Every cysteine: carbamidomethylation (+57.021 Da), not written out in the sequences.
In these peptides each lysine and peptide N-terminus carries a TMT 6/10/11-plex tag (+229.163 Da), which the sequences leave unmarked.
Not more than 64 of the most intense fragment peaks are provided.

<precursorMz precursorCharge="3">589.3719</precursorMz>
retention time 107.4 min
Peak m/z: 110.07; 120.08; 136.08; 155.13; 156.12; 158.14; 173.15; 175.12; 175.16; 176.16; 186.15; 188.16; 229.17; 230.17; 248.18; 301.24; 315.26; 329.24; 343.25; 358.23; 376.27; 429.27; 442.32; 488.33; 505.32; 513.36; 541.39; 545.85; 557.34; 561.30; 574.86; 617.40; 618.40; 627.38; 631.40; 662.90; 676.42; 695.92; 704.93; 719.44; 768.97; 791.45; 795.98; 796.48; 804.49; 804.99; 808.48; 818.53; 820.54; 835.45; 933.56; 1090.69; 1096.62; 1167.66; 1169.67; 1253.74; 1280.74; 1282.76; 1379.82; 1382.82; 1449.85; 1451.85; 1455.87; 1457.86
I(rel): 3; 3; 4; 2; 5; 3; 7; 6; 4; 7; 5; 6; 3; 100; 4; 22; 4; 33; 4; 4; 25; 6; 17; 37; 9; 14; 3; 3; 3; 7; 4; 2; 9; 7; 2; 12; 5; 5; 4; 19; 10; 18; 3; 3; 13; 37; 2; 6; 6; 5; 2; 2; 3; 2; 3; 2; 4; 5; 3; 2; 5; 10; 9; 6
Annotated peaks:
y1+	376.27
y2+	505.32
y3+	618.40
y4++	488.33
y5+	1090.69
y5++	545.85
y6++	627.38
y7++	662.90
y8++	719.44
b1+	329.24
b2+	442.32
b3+	513.36
b4+	676.42
b5+	791.45
b6++	574.86
b7++	631.40
b8++	695.92
a1+	301.24
immonium Y	136.08
whole tag	230.17
Proposed sequence: VLAYDKLEK
Est. probability: 99%
Alternative assignments: n/a
Modified residues: only the fixed ones
Chemical formula: C74[13C]12H143N14[15N]3O21
Calculated monoisotopic mass: 1765.0958 Da
Precursor mass error: -1.1 ppm
Matched intensity: 60%
Bond coverage: 8 of 8
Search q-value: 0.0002
Protein's organism: Mus musculus
Precursor neutral mass: 1765.094 Da

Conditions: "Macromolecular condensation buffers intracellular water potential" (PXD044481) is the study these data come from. Source species: Mus musculus. Experimental condition: material: primary lung fibroblasts; tmt channels: control, hypoosmotic, hyperosmotic, low temperature, high temperature (duplicates) mixed in one run. The digestion used trypsin. The instrument was Q Exactive, and the fragmentation method was HCD.